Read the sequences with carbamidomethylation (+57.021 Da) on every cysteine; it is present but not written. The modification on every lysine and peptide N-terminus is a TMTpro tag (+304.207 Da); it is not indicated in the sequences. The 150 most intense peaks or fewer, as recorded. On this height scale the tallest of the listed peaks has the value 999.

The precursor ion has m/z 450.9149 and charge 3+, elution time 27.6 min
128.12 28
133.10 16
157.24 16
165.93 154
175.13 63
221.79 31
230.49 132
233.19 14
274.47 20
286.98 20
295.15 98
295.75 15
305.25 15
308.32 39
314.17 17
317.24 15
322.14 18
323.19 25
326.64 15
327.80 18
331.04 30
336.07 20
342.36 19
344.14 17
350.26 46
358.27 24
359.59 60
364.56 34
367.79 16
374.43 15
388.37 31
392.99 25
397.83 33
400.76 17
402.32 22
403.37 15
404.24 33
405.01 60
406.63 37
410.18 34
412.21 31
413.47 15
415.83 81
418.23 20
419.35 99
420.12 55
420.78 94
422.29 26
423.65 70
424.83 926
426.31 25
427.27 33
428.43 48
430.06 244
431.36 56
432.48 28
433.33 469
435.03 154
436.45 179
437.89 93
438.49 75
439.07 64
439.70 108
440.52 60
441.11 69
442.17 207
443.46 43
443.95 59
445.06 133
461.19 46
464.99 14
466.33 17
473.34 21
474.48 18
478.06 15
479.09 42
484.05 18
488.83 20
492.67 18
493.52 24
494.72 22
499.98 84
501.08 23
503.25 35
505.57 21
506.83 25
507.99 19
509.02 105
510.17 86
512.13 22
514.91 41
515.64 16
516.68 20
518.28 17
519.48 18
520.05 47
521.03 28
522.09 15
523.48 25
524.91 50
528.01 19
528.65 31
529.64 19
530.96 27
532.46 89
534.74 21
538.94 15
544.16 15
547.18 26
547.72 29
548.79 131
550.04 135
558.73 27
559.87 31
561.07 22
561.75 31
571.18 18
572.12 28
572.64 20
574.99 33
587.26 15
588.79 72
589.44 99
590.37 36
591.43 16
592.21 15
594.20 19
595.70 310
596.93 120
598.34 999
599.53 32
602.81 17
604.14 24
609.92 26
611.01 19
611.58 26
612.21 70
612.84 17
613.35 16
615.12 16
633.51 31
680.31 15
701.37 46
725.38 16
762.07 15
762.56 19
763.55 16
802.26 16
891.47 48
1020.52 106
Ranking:
1) NLTEEERR, probability 99%
Theoretical neutral mass: 1349.7224 Da
Precursor error: +0.4 ppm
Cleavages seen: 7 of 7
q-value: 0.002
From protein: Microfibrillar-associated protein 1A (Mfap1a, C0HKD8)
Interpreted peaks: precursor-18^3 445.06; b6 1020.52; y4 589.44; b1 419.35; y4^2 295.15; b2 532.46; y1 175.13; b5 891.47; y4 13C 590.37; b3 633.51

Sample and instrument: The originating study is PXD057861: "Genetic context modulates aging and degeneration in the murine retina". Sample species: Mus musculus. Recorded for this sample: material: retina; mixed conditions: nine mouse strains at 4, 12 and 18 months, both sexes, plus pooled carrier channel. Proteins were cut into peptides with trypsin. Recorded with CID fragmentation (instrument: Orbitrap Eclipse). Fragment tolerance: 0.5 m/z.